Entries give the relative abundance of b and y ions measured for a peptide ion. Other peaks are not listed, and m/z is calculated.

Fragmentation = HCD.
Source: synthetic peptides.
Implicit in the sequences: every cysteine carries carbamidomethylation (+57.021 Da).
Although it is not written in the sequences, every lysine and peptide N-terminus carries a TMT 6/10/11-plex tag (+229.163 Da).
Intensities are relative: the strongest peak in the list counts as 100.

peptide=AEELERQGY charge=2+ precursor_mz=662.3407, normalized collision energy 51
[801.419,7] <b5>
[765.389,2] <y6>
[672.377,17] <b4>
[652.305,2] <y5>
[559.292,100] <b3>
[523.262,7] <y4>
[430.250,75] <b2>
[367.161,1] <y3>
[301.207,33] <b1>
[239.103,8] <y2>
[182.081,24] <y1>

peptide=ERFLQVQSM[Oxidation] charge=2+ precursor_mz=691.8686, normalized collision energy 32
[1217.684,6] <b8>
[1130.652,26] <b7>
[1002.593,31] <b6>
[903.525,35] <b5>
[775.466,11] <b4>
[662.382,3] <b3>
[609.346,39] <b8^2+>
[565.830,100] <b7^2+>
[515.314,5] <b2>
[501.800,26] <b6^2+>
[452.266,36] <b5^2+>
[388.237,7] <b4^2+>
[381.144,4] <y3>
[359.213,6] <b1>
[253.085,34] <y2>
[166.053,23] <y1>

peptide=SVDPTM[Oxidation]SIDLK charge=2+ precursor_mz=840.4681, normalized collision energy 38
[1191.576,1] <b9>
[1149.639,3] <y8>
[804.503,7] <y5>
[729.398,5] <b5>
[717.471,5] <y4>
[628.350,1] <b4>
[604.387,13] <y3>
[531.298,100] <b3>
[489.360,42] <y2>
[416.271,13] <b2>
[376.276,21] <y1>
[317.202,23] <b1>

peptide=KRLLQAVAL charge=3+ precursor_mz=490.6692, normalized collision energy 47
[1097.756,3] <b5>
[969.697,3] <b4>
[856.613,1] <b3>
[634.434,3] <b7^2+>
[587.428,2] <b1>
[584.900,19] <b6^2+>
[549.382,100] <b5^2+>
[485.352,43] <b4^2+>
[428.810,10] <b3^2+>
[372.268,13] <b2^2+>
[294.218,2] <b1^2+>
[203.139,16] <y2>
[132.102,45] <y1>

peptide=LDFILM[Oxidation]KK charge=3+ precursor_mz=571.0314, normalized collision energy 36
[831.518,12] <b5>
[733.534,4] <y2>
[718.434,24] <b4>
[684.920,14] <y7^2+>
[627.406,29] <y6^2+>
[605.350,27] <b3>
[553.872,6] <y5^2+>
[497.330,14] <y4^2+>
[458.281,100] <b2>
[440.788,8] <y3^2+>
[376.276,35] <y1>
[367.270,22] <y2^2+>
[343.254,45] <b1>

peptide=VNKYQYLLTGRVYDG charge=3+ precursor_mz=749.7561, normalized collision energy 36
[1447.722,7] <y12>
[1284.658,13] <y11>
[1156.600,23] <y10>
[993.536,33] <y9>
[960.015,30] <y14^2+>
[880.452,33] <y8>
[791.474,10] <b9^2+>
[767.368,27] <y7>
[740.950,53] <b8^2+>
[684.408,97] <b7^2+>
[627.866,83] <b6^2+>
[546.334,100] <b5^2+>
[482.305,33] <b4^2+>
[443.282,13] <b2>
[400.773,33] <b3^2+>
[329.239,37] <b1>
[191.066,3] <y2>

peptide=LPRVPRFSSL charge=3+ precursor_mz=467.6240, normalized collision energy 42
[805.457,16] <y7>
[706.388,40] <y6>
[609.336,6] <y5>
[591.869,3] <b8^2+>
[529.809,13] <y9^2+>
[453.234,3] <y4>
[440.307,3] <b2>
[396.768,3] <b5^2+>
[348.242,17] <b4^2+>
[343.254,100] <b1>
[298.708,59] <b3^2+>
[219.134,20] <y2>
[132.102,32] <y1>

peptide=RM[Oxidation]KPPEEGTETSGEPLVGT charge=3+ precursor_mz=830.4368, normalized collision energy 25
[1185.622,2] <b18^2+>
[1157.112,14] <b17^2+>
[1107.578,75] <b16^2+>
[1051.035,3] <b15^2+>
[1002.509,100] <b14^2+>
[937.988,3] <b13^2+>
[909.477,3] <b12^2+>
[865.961,2] <b11^2+>
[815.437,4] <b10^2+>
[671.881,3] <b7^2+>
[607.360,2] <b6^2+>
[486.292,24] <y5>
[445.786,1] <b3^2+>
[276.155,8] <y3>
[177.087,5] <y2>
[120.066,2] <y1>